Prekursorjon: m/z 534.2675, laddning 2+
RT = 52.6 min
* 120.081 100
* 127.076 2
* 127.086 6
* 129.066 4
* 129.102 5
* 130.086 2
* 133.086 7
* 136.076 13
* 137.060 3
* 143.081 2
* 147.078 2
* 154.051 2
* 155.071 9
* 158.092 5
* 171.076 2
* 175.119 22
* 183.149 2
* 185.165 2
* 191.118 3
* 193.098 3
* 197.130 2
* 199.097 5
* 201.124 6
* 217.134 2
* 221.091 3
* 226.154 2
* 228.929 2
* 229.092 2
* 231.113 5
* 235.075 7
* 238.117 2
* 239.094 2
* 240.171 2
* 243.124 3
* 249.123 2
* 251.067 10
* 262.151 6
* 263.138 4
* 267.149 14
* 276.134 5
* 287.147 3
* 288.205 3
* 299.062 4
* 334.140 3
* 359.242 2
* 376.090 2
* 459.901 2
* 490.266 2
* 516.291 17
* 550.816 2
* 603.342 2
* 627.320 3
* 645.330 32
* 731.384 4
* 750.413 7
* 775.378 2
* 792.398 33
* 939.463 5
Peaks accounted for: {"Imm-F": 120.081, "b2": 129.066, "y1-NH3": 158.092, "y1": 175.119, "NN internal": 229.092, "b3": 276.134, "y2": 288.205, "y4": 516.291, "y5-H2O": 627.320, "y5": 645.330, "y6-NH3": 775.378, "y6": 792.398, "y7": 939.463}
Possible peptides:
1. GAFFENNLR, 99%
Calculated mass: 1066.5196 Da
Bonds covered: 6 of 8
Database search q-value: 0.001
Residues whose order the peaks leave open: G1-A2

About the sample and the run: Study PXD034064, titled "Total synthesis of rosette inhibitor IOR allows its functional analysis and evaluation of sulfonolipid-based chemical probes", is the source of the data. Proteins were cut into peptides with trypsin.